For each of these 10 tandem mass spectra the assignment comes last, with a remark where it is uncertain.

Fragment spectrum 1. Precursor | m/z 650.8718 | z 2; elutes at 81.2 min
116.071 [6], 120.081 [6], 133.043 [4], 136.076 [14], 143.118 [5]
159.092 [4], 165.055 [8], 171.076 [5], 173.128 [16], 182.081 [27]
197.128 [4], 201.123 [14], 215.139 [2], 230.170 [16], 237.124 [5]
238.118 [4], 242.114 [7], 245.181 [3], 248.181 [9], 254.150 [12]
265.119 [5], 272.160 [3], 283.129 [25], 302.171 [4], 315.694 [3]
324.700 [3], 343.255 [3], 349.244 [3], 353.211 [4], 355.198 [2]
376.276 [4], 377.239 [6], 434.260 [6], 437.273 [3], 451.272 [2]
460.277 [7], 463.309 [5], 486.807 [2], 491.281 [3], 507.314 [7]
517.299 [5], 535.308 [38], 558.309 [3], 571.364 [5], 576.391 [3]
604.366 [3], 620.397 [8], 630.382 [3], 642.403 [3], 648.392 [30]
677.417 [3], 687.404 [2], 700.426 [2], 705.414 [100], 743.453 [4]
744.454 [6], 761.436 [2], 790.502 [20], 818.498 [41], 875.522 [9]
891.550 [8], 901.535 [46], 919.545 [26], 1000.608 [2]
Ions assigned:
120.081 imm(F)
136.076 imm(Y)
173.128 TV-CO internal
182.081 y(1)
197.128 TL-H2O internal
201.123 TV internal
215.139 TL internal
230.170 intact tag
254.150 GTL-H2O internal
265.119 y(2)-H2O
272.160 GTL internal
283.129 y(2)
302.171 TVT internal
349.244 a(1)
377.239 b(1)
434.260 b(2)
507.314 a(3)
517.299 b(3)-H2O
535.308 b(3)
620.397 a(4)
630.382 b(4)-H2O
648.392 b(4)
677.417 a(5)
687.404 b(5)-H2O
705.414 b(5)
790.502 a(6)
818.498 b(6)
891.550 a(7)
901.535 b(7)-H2O
919.545 b(7)
1000.608 b(8)-H2O
Possible sequences:
1. (+229.16)-FGTLGLTVTY | 99%
Precursor mass error: +1.0 ppm; Backbone bonds with an ion: 9 of 9; Measured neutral mass: 1299.729 Da; Residues the ladder does not order: none

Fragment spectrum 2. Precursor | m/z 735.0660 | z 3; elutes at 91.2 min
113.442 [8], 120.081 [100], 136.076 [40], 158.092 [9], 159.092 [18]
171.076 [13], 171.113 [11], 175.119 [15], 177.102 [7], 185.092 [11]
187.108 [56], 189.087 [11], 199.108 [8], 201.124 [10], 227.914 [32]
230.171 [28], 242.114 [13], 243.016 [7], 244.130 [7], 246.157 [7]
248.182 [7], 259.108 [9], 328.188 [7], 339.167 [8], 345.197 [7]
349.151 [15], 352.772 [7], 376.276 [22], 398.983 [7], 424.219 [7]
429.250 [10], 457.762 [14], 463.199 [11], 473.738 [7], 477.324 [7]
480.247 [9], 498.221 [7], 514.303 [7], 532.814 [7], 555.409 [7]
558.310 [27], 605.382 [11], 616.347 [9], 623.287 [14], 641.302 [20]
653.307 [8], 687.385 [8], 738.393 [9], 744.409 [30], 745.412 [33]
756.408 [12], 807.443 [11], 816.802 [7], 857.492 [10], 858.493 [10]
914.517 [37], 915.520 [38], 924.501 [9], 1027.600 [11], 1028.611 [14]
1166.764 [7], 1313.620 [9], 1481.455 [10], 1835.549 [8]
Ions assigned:
187.108 y(2)
230.171 intact tag
345.197 b(1)
616.347 b(4)
687.385 b(5)
744.409 b(6)
857.492 b(7)
858.493 b(7) iso1
914.517 b(8)
915.520 b(8) iso1
1027.600 b(9)
1028.611 b(9) iso1
Possible sequences:
1. (+229.16)-DLSAAGIGLLAAATQSLSM(+15.99)PA | 90%
Precursor mass error: -0.3 ppm; Backbone bonds with an ion: 8 of 20; Measured neutral mass: 2202.176 Da; Residues the ladder does not order: L2-A4, L10-M19, P20-A21

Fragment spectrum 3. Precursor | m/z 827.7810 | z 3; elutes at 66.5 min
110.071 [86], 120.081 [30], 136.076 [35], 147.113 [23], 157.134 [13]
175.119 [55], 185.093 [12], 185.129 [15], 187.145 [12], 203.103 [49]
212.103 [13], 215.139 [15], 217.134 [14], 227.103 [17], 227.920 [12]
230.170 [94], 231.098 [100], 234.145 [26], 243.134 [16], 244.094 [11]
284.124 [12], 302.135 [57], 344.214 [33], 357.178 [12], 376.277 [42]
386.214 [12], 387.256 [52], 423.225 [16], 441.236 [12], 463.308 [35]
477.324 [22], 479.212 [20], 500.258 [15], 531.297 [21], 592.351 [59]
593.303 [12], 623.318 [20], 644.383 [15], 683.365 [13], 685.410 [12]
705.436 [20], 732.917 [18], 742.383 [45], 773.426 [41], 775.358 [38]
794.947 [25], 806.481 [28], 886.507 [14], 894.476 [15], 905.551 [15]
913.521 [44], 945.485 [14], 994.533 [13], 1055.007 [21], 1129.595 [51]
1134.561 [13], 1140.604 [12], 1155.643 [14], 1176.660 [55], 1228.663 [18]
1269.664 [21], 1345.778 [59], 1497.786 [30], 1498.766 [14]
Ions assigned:
110.071 imm(H)
203.103 a(2)
230.170 intact tag
231.098 b(2)
284.124 b(3)-H2O
302.135 b(3)
344.214 y(4)-H2O^2
357.178 LQD internal
376.277 y(1)
441.236 PELT internal
463.308 y(2)
592.351 y(3)
705.436 y(4)
732.917 y(11)-H2O^2
806.481 y(5)
905.551 y(6)
1345.778 y(10)
Possible sequences:
1. TEALELQDVHPELTVTIESK(+229.16) | 90%
Precursor mass error: -0.0 ppm; Backbone bonds with an ion: 9 of 19; Measured neutral mass: 2480.321 Da; Residues the ladder does not order: T1-E2, L4-H10, P11-T14

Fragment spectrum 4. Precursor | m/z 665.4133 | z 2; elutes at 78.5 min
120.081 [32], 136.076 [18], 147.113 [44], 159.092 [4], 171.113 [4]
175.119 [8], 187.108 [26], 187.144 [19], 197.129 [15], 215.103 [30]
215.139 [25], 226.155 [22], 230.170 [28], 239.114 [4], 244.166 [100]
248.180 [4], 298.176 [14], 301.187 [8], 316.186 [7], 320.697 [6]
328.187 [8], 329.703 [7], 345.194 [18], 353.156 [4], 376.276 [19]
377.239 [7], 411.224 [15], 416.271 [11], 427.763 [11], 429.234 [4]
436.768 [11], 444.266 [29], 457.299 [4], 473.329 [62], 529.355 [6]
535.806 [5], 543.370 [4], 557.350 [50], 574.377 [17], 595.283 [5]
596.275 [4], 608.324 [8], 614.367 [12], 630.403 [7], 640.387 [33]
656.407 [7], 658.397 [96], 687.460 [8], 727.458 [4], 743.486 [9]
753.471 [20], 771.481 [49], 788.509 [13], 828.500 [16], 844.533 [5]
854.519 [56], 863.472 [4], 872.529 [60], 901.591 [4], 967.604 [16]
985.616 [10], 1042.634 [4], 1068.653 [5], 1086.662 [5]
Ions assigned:
187.108 a(2)
215.103 b(2)
230.170 intact tag
298.176 TIT-H2O internal
316.186 TIT internal
328.187 b(3)
376.276 y(1)
411.224 b(4)-H2O
429.234 b(4)
473.329 y(2)
557.350 y(3)-NH3
574.377 y(3)
656.407 prec-H2O^2
687.460 y(4)
771.481 y(5)-NH3
788.509 y(5)
901.591 y(6)
985.616 y(7)-NH3
Possible sequences:
1. DVLTITLTPK(+229.16) | 99%
Precursor mass error: +0.2 ppm; Backbone bonds with an ion: 8 of 9; Measured neutral mass: 1328.812 Da; Residues the ladder does not order: D1-V2

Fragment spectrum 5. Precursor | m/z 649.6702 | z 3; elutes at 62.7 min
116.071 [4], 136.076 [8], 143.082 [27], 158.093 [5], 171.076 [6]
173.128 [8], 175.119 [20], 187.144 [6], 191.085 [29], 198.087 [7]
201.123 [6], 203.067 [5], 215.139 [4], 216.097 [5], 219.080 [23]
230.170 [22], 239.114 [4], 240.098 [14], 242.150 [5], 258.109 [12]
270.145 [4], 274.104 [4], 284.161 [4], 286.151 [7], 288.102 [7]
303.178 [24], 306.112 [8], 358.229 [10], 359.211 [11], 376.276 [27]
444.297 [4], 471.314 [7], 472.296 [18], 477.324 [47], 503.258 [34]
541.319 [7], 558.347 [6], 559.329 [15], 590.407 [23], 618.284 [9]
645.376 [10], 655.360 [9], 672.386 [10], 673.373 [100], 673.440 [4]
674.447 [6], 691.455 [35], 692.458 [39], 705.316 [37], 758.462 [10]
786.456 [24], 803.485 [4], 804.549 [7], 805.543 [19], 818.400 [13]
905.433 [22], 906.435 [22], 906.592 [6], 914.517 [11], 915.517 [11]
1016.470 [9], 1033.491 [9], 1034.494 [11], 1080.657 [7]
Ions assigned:
158.093 y(1)-NH3
173.128 IS-CO internal
175.119 y(1)
198.087 QS-H2O internal
201.123 IS internal
203.067 SD internal
216.097 QS internal
230.170 intact tag
240.098 EQ-H2O internal
242.150 LQ internal
258.109 EQ internal
274.104 SDA internal
286.151 y(2)-NH3
303.178 y(2)
359.211 b(1)
444.297 a(2)
472.296 b(2)
503.258 y(4)
541.319 b(3)-H2O
559.329 b(3)
618.284 y(5)
645.376 a(4)
655.360 b(4)-H2O
673.373 b(4)
705.316 y(6)
758.462 a(5)
786.456 b(5)
818.400 y(7)
905.433 y(8)
906.435 y(8) iso1
914.517 b(6)
915.517 b(6) iso1
1016.470 y(9)-NH3
1033.491 y(9)
1034.494 y(9) iso1
Possible sequences:
1. (+229.16)-Q(+0.98)ISNLQQSISDAEQR | 65%
2. (+229.16)-QISN(+0.98)LQQSISDAEQR | 30%
Positional isomers that this scan does not fully resolve.
Measured neutral mass: 1945.989 Da

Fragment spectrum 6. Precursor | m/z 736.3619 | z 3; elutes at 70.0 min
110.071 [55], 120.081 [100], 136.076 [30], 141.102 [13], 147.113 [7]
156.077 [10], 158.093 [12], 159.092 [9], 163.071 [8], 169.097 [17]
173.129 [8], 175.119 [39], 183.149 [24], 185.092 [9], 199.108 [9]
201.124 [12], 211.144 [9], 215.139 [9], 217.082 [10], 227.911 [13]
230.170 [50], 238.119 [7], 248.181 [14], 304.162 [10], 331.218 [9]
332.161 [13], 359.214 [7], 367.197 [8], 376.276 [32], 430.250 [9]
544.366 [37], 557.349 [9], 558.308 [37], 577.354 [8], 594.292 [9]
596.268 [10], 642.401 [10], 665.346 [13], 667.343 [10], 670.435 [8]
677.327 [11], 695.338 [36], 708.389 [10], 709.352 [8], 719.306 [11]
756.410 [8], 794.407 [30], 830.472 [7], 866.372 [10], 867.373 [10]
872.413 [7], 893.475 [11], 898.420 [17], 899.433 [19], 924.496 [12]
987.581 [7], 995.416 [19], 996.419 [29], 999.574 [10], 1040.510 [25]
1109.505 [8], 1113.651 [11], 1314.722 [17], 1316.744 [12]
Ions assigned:
120.081 imm(F)
136.076 imm(Y)
158.093 y(1)-NH3
175.119 y(1)
230.170 intact tag
304.162 y(2)
332.161 PAY internal
594.292 b(3)
596.268 y(4)
667.343 a(4)
677.327 b(4)-H2O
695.338 b(4)
709.352 y(5)
794.407 b(5)
872.413 y(6)
893.475 b(6)
1040.510 y(8)
Possible sequences:
1. (+229.16)-C(+57.02)FGTVVGDTPAYLYEER picked at isotope +1 | 99%
Backbone bonds with an ion: 10 of 16; Measured neutral mass: 2206.064 Da (M+1 peak); Residues the ladder does not order: C1-G3, G7-T9, P10-A11, Y14-E15

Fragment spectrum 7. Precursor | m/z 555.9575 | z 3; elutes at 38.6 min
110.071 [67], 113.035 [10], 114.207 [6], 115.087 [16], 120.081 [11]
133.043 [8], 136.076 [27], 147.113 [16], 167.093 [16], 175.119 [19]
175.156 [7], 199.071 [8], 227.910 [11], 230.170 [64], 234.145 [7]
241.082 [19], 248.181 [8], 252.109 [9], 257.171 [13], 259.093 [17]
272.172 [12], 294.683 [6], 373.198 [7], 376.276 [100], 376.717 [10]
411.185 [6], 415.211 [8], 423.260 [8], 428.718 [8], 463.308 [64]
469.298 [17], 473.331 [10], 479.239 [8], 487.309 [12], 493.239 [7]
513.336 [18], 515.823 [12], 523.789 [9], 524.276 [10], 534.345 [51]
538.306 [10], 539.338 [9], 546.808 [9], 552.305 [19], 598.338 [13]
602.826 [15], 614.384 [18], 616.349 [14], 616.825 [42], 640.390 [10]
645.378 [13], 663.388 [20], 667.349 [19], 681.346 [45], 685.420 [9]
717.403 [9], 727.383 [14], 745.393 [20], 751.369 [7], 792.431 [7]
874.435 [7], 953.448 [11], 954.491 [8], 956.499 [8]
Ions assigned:
230.170 intact tag
373.198 b(4)^2
376.276 y(1)
428.718 b(5)-H2O^2
463.308 y(2)
469.298 b(2)-H2O
487.309 b(2)
493.239 b(6)-H2O^2
534.345 y(3)
598.338 b(3)-H2O
616.349 b(3)
645.378 y(4)-H2O
663.388 y(4)
717.403 a(4)
727.383 b(4)-H2O
745.393 b(4)
792.431 y(5)
874.435 b(5)
Possible sequences:
1. K(+229.16)EEEEEEASK(+229.16) | 85%
2. (+229.16)-KEEEEEEASK(+229.16) | 10%
Positional isomers that this scan does not fully resolve.
Precursor mass error: -0.2 ppm; Backbone bonds with an ion: 8 of 9; Measured neutral mass: 1664.851 Da; Residues the ladder does not order: K1-E2

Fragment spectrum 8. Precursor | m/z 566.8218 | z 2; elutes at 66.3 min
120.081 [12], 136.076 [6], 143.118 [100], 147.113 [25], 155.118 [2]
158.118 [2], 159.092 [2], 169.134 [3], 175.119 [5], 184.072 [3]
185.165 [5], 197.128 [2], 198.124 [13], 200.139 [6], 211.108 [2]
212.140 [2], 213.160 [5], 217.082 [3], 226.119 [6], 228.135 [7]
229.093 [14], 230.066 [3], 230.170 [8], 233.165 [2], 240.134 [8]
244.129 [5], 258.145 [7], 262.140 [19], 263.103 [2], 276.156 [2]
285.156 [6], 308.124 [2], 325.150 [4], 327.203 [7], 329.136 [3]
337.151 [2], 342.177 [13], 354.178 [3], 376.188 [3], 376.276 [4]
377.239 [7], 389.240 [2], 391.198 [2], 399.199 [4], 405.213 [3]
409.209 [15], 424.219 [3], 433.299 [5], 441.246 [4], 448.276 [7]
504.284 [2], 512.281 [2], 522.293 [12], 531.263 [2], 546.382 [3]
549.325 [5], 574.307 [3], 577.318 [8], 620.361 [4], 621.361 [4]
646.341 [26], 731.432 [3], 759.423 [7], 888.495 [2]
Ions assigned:
143.118 a(2)
200.139 a(3)
228.135 b(3)
229.093 GGN internal
230.170 intact tag
285.156 b(4)
342.177 NLN internal
376.276 y(1)
399.199 b(5)
512.281 b(6)
621.361 y(3)
Possible sequences:
1. GLGGNLNMK(+229.16) | 45%
2. other | 55%
Measured neutral mass: 1131.629 Da

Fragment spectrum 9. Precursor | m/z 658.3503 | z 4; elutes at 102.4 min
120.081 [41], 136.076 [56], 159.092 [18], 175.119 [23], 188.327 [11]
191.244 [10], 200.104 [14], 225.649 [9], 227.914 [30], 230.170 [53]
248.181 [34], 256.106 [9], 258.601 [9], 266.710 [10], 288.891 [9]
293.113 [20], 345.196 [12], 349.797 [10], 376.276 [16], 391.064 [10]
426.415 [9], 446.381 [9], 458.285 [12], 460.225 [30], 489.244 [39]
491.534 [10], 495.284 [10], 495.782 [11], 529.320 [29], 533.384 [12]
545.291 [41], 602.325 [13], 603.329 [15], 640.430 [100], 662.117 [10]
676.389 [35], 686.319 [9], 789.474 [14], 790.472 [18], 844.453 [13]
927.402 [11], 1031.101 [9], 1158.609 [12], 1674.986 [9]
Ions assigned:
120.081 imm(F)
136.076 imm(Y)
175.119 y(1)
230.170 intact tag
345.196 b(1)
458.285 b(2)
489.244 y(4)
529.320 b(3)
545.291 y(9)-NH3^2
602.325 y(5)
603.329 y(5) iso1
676.389 b(4)
789.474 b(5)
790.472 b(5) iso1
844.453 y(7)
Possible sequences:
1. (+229.16)-DIAFLEAQIYEYVEILGEQR picked at isotope +2 | 90%
Backbone bonds with an ion: 9 of 19; Measured neutral mass: 2629.372 Da (M+2 peak); Residues the ladder does not order: E6-V13, E14-I15, G17-Q19

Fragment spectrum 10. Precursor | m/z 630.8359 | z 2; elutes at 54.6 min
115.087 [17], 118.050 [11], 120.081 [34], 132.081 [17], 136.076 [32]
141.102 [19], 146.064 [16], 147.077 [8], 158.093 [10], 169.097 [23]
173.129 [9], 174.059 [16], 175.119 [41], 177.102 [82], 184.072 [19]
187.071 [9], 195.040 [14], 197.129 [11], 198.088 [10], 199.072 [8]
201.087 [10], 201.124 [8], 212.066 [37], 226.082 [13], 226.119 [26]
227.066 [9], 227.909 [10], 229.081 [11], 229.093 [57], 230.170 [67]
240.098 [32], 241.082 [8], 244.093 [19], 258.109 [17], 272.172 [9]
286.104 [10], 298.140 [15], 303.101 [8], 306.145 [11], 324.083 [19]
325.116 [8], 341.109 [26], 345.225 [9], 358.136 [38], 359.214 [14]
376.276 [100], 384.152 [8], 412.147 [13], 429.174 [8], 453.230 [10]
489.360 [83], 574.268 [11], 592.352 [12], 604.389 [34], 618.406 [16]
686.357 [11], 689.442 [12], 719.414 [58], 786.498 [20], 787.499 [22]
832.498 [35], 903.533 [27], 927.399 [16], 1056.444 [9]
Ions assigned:
212.066 b(2)-NH3
229.093 b(2)
230.170 intact tag
341.109 b(3)-NH3
358.136 b(3)
376.276 y(1)
412.147 b(4)-NH3
429.174 b(4)
489.360 y(2)
604.389 y(3)
719.414 y(4)
832.498 y(5)
903.533 y(6)
Possible sequences:
1. NNEALDDLK(+229.16) | 99%
Precursor mass error: +1.0 ppm; Backbone bonds with an ion: 7 of 8; Measured neutral mass: 1259.657 Da; Residues the ladder does not order: none

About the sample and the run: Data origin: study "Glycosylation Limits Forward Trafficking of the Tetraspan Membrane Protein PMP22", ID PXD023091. The sample originates from Homo sapiens. The sample: strain: HEK293; material: cell lysate; treatment: anti-myc co-immunoprecipitation (PMP22 bait); extract: anti-myc immunoprecipitate; method: TMT 6-plex, MudPIT LC-MS/MS. The proteins were cleaved with trypsin. How were the ions fragmented? By HCD.